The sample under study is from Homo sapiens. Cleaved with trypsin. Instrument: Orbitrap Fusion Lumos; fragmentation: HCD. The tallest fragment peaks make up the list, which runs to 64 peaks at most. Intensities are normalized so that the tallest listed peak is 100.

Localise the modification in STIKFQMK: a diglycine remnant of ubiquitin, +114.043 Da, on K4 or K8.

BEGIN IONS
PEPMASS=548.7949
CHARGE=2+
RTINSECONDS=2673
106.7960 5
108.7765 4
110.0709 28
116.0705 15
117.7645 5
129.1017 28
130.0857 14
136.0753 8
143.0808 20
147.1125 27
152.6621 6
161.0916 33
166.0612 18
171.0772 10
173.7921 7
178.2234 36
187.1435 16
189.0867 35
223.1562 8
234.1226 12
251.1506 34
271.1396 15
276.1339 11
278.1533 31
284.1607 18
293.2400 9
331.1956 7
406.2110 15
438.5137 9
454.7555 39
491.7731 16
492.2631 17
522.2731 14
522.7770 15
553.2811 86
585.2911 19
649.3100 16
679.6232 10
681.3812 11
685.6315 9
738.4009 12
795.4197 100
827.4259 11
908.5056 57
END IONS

The peptide is STIK[GG]FQMK, with the modification on K4. ion(s): y1 at 147.1125, y2 at 278.1533 and y4 at 553.2811 | fits: K4 | does not fit: K8.

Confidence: near certain, 99%
What each peak is:
m/z 129.10: y1-H2O
m/z 130.09: y1-NH3
m/z 147.11: y1
m/z 161.09: a2
m/z 171.08: b2-H2O
m/z 189.09: b2
m/z 276.13: int. FQ
m/z 278.15: y2
m/z 284.16: b3-H2O
m/z 406.21: y3
m/z 454.76: y6++
m/z 553.28: y4
m/z 649.31: int. K[GG]FQM
m/z 795.42: y5
m/z 908.51: y6